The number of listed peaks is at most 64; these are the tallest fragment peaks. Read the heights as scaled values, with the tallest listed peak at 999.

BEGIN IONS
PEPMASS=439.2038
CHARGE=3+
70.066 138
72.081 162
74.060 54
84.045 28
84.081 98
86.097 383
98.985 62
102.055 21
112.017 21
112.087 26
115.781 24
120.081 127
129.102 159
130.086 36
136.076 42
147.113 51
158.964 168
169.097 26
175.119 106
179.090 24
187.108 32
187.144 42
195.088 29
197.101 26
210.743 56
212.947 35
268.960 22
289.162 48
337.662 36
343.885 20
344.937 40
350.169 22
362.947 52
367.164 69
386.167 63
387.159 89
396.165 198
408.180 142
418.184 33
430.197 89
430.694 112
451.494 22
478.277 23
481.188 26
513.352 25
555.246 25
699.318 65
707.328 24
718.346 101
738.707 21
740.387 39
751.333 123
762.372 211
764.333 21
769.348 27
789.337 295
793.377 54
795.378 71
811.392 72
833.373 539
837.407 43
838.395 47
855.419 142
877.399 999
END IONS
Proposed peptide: unknown

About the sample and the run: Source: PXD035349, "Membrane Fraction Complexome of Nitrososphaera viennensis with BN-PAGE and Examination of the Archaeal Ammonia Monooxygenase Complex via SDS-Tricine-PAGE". The sample derives from Nitrososphaera viennensis EN76. The study characterises the membrane protein complexes of the ammonia-oxidizing archaeon Nitrososphaera viennensis to determine the subunit composition of the ammonia monooxygenase (AMO) complex. Membrane proteins from bioreactor-grown cells were separated by blue native PAGE, and gel bands were analysed by proteomics. The main AMO band was further resolved by SDS-Tricine-PAGE, and an AmoC band was digested with trypsin, chymotrypsin or GluC to distinguish AmoC homologs. Conditions of this sample: strain: EN76; material: membrane fraction; medium: freshwater medium with ammonium chloride and pyruvate; setting: continuous bioreactor culture; extract: n-dodecyl-beta-D-maltoside solubilised membrane proteins, gel bands. Proteolysis: trypsin. The peptides were measured on Q Exactive HF. The peak lists were processed by MaxQuant, which moves fragments of known charge to their 1+ m/z.